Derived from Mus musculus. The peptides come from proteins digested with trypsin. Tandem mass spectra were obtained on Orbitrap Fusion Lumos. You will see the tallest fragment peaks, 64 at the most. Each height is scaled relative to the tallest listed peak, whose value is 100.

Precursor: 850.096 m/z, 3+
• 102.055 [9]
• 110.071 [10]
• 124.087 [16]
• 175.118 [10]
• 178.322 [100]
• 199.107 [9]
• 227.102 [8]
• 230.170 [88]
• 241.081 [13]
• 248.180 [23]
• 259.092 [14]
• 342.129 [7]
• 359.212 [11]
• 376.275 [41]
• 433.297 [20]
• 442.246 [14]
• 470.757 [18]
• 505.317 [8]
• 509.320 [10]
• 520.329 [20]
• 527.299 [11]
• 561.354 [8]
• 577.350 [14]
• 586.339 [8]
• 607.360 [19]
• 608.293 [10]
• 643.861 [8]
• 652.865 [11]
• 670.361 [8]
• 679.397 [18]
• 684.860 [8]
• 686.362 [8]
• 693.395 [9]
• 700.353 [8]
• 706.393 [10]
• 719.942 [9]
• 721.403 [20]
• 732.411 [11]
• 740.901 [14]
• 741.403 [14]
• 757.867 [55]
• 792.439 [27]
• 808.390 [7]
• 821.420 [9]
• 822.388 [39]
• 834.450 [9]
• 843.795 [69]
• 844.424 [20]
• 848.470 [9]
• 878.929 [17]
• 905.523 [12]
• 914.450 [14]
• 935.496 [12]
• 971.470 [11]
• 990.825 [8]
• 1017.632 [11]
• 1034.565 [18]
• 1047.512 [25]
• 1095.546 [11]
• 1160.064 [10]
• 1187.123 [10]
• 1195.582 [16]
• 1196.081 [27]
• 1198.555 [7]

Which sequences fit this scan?
1. [TMT6plex]-Q[Deamidated]AQQERDELADEIANSSGK[TMT6plex] [near certain, 98%]

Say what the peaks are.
[(102.055, "imm E"), (230.170, "intact tag"), (359.212, "b1"), (376.275, "y1"), (433.297, "y2"), (520.329, "y3"), (607.360, "y4"), (608.293, "b8++"), (686.362, "b4"), (700.353, "b10++"), (721.403, "y5"), (757.867, "b11++"), (792.439, "y6"), (822.388, "b12++"), (844.424, "p-NH3+++"), (878.929, "b13++"), (905.523, "y7"), (914.450, "b14++"), (971.470, "b15++"), (1034.565, "y8"), (1095.546, "y18++"), (1198.555, "b8-NH3")]

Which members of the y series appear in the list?
y1, y2, y3, y4, y5, y6, y7, y8 and y18.

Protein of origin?
Myosin-9 (Myh9, Q8VDD5), residues 1698 to 1716.